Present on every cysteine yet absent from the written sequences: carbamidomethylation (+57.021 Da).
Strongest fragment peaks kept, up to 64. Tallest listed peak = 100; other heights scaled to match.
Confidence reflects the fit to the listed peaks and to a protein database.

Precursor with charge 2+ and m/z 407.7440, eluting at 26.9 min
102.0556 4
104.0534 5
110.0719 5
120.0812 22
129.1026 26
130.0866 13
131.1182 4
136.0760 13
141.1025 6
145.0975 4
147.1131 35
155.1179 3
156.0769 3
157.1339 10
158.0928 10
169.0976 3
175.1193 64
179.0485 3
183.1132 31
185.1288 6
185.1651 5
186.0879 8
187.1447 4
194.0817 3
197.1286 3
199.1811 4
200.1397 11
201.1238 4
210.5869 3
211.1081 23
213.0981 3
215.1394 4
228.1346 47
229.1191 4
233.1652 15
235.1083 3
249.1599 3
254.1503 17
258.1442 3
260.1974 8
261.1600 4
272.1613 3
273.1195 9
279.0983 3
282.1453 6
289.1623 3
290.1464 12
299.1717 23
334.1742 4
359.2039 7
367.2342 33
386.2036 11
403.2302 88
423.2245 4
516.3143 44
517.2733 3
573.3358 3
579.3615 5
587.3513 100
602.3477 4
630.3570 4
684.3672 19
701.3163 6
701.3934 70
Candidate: LNAILDR
Confidence: near certain
Alternative assignments: none
Modifications: none
Elemental formula: C35H63N11O11
Theoretical neutral mass: 813.4709 Da
Intensity explained: 62%
Bonds covered: 6 of 6
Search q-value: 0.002
Protein: Major antigen-like (LOC116302483, A0A6P8IMP2)
Position in protein: 801-807
Observed mass: 813.473 Da
Order not shown by the fragments: none
Annotation:
175.1193	y1
290.1464	y2
403.2302	y3
516.3143	y4
587.3513	y5
701.3934	y6
228.1346	b2
299.1717	b3
158.0928	y1-NH3
273.1195	y2-NH3
386.2036	y3-NH3
684.3672	y6-NH3
211.1081	b2-NH3
282.1453	b3-NH3
200.1397	a2
157.1339	internal AI-CO
185.1288	internal AI
186.0879	internal NA
201.1238	internal LD-CO
229.1191	internal LD

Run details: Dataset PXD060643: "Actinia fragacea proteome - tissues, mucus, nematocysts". Sample from Actinia fragacea. The sample: extract: SDT buffer protein extract, trypsin digest. Digest: trypsin. MS2 spectra: HCD, acquired on Q Exactive HF.